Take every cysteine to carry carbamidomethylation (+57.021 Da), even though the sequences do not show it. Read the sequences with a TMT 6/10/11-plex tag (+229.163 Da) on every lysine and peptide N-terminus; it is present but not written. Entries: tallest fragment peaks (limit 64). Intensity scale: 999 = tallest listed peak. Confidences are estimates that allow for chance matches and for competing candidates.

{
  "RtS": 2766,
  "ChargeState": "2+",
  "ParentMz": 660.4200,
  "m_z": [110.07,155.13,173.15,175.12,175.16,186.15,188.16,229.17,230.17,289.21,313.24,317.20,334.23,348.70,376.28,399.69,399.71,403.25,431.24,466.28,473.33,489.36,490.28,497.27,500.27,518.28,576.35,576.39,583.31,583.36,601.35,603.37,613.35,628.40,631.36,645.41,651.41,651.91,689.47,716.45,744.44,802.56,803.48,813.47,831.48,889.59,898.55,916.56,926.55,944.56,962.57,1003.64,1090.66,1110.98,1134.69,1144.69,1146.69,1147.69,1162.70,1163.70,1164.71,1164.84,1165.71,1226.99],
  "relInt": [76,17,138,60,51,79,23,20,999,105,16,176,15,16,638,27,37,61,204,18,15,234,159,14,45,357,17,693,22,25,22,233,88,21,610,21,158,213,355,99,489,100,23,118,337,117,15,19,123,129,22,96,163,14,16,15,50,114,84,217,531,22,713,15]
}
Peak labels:
  376.28 y1 +K
  489.36 y2 +I
  576.39 y3 +S
  689.47 y4 +I
  802.56 y5 +L
  889.59 y6 +S
  1003.64 y7 +N
  317.20 b1 +S
  431.24 b2 +N
  518.28 b3 +S
  631.36 b4 +L
  744.44 b5 +I
  831.48 b6 +S
  944.56 b7 +I
  500.27 b3-H2O
  613.35 b4-H2O
  813.47 b6-H2O
  926.55 b7-H2O
  289.21 a1
  403.25 a2
  490.28 a3
  603.37 a4
  716.45 a5
  803.48 a6
  916.56 a7
  651.41 prec-H2O(2+)
  651.91 prec-NH3(2+)
  230.17 cleaved tag
Best match: SNSLISIK, near certain
Chemical formula: C53[13C]8H108N12[15N]2O17
Explained intensity: 72%
Order taken from the database: none

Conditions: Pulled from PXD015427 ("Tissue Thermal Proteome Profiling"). The sample was sourced from Rattus norvegicus. Digestion: trypsin. Data were collected with HCD fragmentation on Q Exactive.